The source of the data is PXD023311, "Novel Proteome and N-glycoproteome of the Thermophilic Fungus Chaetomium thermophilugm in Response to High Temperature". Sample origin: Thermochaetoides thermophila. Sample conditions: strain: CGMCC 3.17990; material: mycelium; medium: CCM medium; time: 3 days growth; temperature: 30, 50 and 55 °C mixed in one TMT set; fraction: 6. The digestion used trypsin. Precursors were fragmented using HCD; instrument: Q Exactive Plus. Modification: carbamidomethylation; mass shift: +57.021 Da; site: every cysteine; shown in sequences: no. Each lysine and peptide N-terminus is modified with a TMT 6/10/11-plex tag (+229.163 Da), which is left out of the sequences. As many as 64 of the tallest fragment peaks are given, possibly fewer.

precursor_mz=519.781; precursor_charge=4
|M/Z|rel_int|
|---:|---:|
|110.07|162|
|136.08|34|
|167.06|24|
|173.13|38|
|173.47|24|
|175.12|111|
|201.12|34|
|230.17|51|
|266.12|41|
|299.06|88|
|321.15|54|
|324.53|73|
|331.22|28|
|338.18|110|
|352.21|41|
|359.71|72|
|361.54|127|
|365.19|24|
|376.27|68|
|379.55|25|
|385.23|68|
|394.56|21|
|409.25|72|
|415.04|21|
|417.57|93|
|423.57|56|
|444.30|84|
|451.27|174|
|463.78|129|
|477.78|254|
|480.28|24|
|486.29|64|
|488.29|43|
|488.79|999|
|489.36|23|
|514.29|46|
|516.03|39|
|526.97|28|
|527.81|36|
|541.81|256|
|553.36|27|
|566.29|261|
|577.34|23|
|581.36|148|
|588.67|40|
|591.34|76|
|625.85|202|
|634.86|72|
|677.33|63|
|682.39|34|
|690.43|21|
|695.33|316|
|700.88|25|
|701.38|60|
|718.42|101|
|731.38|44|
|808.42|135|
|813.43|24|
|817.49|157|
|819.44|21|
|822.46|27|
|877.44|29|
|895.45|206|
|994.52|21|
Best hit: TIHHVHQVSLEDIYR
Probability: 90%
Not ruled out: -
Modifications: only the fixed ones | Formula: C90[13C]4H147N26[15N]O26 | Explained intensity: 63% | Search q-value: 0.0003 | Observed mass: 2075.095 Da
Peak identities: 695.33 is y5; 566.29 is y4; 541.81 is b7^2; 477.78 is b6^2; 895.45 is y7; 625.85 is b9-H2O^2; 451.27 is y3; 110.07 is imm. H; 817.49 is b5; 581.36 is b3; 808.42 is y6; 361.54 is b7^3; 175.12 is y1; 338.18 is y2; 718.42 is b4; 444.30 is b2; 591.34 is b8^2; 409.25 is b5^2; 634.86 is b9^2; 359.71 is b4^2; 677.33 is y5-H2O; 423.57 is b9^3; 321.15 is y2-NH3; 230.17 is tag ion; 266.12 is int(HQ); 173.13 is int(SL-CO); 201.12 is int(SL); 136.08 is imm. Y; 682.39 is b10-H2O^2; 877.44 is y7-H2O; 331.22 is b1; 553.36 is a3; 813.43 is b12^2; 365.19 is int(VHQ); 394.56 is b8^3; 994.52 is y8; 690.43 is a4